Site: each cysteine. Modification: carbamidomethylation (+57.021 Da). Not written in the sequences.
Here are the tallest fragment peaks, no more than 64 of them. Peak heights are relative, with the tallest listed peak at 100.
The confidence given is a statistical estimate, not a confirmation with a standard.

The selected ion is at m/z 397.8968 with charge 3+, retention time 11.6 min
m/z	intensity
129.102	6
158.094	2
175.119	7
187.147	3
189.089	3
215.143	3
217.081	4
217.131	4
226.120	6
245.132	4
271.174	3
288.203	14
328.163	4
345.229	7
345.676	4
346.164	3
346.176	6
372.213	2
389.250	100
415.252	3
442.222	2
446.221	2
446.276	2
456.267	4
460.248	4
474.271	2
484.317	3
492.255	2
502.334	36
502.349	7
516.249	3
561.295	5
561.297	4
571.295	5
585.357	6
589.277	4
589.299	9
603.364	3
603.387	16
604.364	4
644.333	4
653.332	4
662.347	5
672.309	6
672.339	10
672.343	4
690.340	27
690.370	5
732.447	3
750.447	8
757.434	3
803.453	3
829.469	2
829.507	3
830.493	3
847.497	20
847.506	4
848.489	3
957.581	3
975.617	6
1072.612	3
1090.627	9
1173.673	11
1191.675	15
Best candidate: TDKPFTITLR (0.99)
Explained intensity: 68% | Bond coverage: 9 of 9 | Residues the ladder does not order: none
Fragment matches: 158.094 = y1-NH3, 175.119 = y1, 189.089 = a2, 217.081 = b2, 271.174 = y2-NH3, 288.203 = y2, 328.163 = int. PFT-H2O, 345.676 = b6^2+, 346.176 = int. PFT, 389.250 = y3, 415.252 = y7-H2O^2+, 442.222 = b4, 474.271 = int. KPFT, 484.317 = y4-H2O, 502.334 = y4, 571.295 = b5-H2O, 589.299 = b5, 603.387 = y5, 662.347 = a6, 672.339 = b6-H2O, 690.340 = b6, 732.447 = y6-H2O, 750.447 = y6, 829.507 = y7-H2O, 830.493 = y7-NH3, 847.506 = y7, 957.581 = y8-H2O, 975.617 = y8, 1072.612 = y9-H2O, 1090.627 = y9, 1191.675 = prec

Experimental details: Derived from Pseudomonas syringae. Secretome of Pseudomonas syringae pv. actinidiae biovar 3 was compared after 24 h in hrp-inducing minimal medium with or without kiwifruit or tomato leaf extract. The study asks how plant signals and temperature affect type III secretion and protein secretion. Conditions of this sample: material: culture supernatant (secretome); medium: hrp-inducing minimal medium (HIM). The proteins were cleaved with trypsin. Recorded on TripleTOF 5600.